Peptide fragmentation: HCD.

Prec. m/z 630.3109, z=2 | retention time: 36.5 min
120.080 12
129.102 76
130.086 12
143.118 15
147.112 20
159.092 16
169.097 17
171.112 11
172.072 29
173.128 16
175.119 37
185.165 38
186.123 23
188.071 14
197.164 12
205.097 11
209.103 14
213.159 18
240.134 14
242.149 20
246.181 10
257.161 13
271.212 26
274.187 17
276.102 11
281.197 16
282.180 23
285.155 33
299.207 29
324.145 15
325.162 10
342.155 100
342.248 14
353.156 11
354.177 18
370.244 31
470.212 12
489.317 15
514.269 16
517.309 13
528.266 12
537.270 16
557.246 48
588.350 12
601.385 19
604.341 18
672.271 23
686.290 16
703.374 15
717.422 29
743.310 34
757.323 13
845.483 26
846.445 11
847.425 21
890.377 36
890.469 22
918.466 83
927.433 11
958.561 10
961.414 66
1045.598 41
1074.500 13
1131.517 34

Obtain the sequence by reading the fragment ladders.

Precursor: m/z 630.3109; charge: 2+; neutral mass: 1258.607 Da.

y series, read from the C-terminus, beginning at water plus a proton (19.018):
y1 205.097: +186.079 = W
y2 342.155: +137.058 = H
y ion 470.212: +128.057 = a gap (could be Q, or A + G, in either order)
y ion 557.246: +87.034 = S
y ion 672.271: +115.025 = D
y ion 743.310: +71.039 = A
y ion 890.377: +147.067 = F
y ion 961.414: +71.037 = A
y ion 1074.500: +113.086 = L/I
y ion 1131.517: +57.017 = G
How far from the last y ion to MH+? 128.10 = K

b series, N-terminal residue first, counted from a proton (1.007):
b2 186.123: +185.116 = a gap (could be G + K, in either order)
b3 299.207: +113.084 = L/I
b4 370.244: +71.037 = A
b5 517.309: +147.065 = F
b6 588.350: +71.041 = A
b7 703.374: +115.024 = D
b9 847.425: +144.051 = a gap (could be G + S, in either order)
b10 918.466: +71.041 = A
The gap from the last b ion to the whole peptide (MH+, less water) is 323.14, which corresponds to a gap (could be H + W, in either order)

Across the two ladders, b 847.425 to the complement of y 470.212: 57.02 = G

The peptide matched here is KGIAFADSGAHW; its mass is calculated as 1258.609 Da. Telling L from I takes more than these masses.

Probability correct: 99%
Peaks accounted for: {"immonium F": 120.080, "internal-GI-CO": 143.118, "immonium W": 159.092, "b(2)-NH3": 169.097, "internal-GI": 171.112, "b(2)": 186.123, "y(1)": 205.097, "internal-AH": 209.103, "internal-GIA": 242.149, "a(3)": 271.212, "b(3)-H2O": 281.197, "b(3)-NH3": 282.180, "b(3)": 299.207, "y(2)-H2O": 324.145, "y(2)": 342.155, "a(4)": 342.248, "internal-SGAH": 353.156, "b(4)": 370.244, "y(4)": 470.212, "a(5)": 489.317, "b(5)": 517.309, "b(11)++": 528.266, "y(5)": 557.246, "b(6)": 588.350, "y(6)": 672.271, "b(7)": 703.374, "y(7)": 743.310, "b(9)": 847.425, "y(8)": 890.377, "a(10)": 890.469, "b(10)": 918.466, "y(9)": 961.414, "y(10)": 1074.500, "y(11)": 1131.517}